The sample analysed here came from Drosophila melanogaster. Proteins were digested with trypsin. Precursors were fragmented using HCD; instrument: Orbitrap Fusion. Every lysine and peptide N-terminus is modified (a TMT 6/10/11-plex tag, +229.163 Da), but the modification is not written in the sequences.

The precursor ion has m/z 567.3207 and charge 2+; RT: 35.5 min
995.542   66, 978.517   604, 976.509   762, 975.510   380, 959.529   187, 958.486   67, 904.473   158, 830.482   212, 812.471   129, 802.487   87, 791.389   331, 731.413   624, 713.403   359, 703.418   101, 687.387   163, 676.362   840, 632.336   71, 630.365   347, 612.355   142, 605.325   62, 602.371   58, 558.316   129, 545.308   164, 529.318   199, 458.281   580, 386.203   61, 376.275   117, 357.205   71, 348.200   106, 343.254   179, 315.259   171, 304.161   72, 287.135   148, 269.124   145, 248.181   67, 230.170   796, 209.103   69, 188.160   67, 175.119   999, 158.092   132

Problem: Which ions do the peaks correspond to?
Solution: 175.119: y1, 304.161: y2, 605.325: y5, 676.362: y6, 791.389: y7, 343.254: b1, 458.281: b2, 529.318: b3, 630.365: b4, 731.413: b5, 830.482: b6, 959.529: b7, 158.092: y1-NH3, 287.135: y2-NH3, 386.203: y3-NH3, 612.355: b4-H2O, 713.403: b5-H2O, 812.471: b6-H2O, 315.259: a1, 602.371: a4, 703.418: a5, 802.487: a6, 558.316: prec-H2O++, 230.170: tag ion

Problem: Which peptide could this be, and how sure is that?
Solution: LDATTVER
Est. probability: 99%

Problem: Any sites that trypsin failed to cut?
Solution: No.

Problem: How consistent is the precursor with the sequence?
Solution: Error in ppm: -2.0 (calculated m/z 567.3218).